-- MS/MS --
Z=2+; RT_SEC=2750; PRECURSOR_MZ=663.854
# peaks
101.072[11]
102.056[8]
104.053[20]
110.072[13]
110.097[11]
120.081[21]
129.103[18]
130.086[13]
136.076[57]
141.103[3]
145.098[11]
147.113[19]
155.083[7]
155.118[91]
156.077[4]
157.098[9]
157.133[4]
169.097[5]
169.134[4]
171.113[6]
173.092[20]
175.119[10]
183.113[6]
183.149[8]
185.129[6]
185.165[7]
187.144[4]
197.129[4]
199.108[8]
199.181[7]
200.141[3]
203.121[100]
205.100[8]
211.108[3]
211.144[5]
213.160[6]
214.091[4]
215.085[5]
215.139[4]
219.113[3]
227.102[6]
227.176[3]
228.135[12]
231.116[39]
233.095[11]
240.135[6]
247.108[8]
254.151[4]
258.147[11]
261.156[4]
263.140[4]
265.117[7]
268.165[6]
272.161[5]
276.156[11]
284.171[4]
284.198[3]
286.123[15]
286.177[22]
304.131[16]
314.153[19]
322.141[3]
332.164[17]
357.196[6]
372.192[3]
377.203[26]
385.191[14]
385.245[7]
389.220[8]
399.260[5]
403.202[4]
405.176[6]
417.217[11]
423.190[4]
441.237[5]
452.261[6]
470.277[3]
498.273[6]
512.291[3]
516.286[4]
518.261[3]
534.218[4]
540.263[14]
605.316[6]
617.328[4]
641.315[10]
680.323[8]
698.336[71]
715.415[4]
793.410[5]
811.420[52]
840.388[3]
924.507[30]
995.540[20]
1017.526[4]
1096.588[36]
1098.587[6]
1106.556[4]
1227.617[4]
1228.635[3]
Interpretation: VMTALLGTYTEK 0.99
Chemical formula: C59H99N13O19S
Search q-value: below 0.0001
Neutral mass: 1325.693 Da
Residues whose order the peaks leave open: V1-M2
Fragment assignments: Imm-E 102.056, Imm-M 104.053, y1-H2O 129.103, y1-NH3 130.086, Imm-Y 136.076, int(TA-CO) 145.098, y1 147.113, int(TA-H2O) 155.083, int(AL-CO) 157.133, int(LG) 171.113, int(TA) 173.092, int(AL) 185.129, int(LL-CO) 199.181, a2 203.121, int(MT-CO) 205.100, int(MT-H2O) 215.085, int(LL) 227.176, b2 231.116, int(MT) 233.095, int(TY-H2O) 247.108, int(LGT-H2O) 254.151, y2-H2O 258.147, int(TY) 265.117, int(TAL-H2O) 268.165, int(LGT) 272.161, y2 276.156, int(LLG) 284.198, int(MTA-H2O) 286.123, int(TAL) 286.177, int(MTA) 304.131, b3-H2O 314.153, int(GTY) 322.141, b3 332.164, y3 377.203, b4-H2O 385.191, int(LLGT) 385.245, int(TALL) 399.260, b4 403.202, int(MTAL) 417.217, int(GTYT) 423.190, y9^2 498.273, b5 516.286, y4 540.263, y11-H2O^2 605.316, y5 641.315, y6-H2O 680.323, y6 698.336, y7-H2O 793.410, y7 811.420, y8 924.507, y9 995.540, y10 1096.588

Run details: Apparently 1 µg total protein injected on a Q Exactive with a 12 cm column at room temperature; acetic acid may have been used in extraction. The protease here was trypsin. Method used for fragmentation: HCD.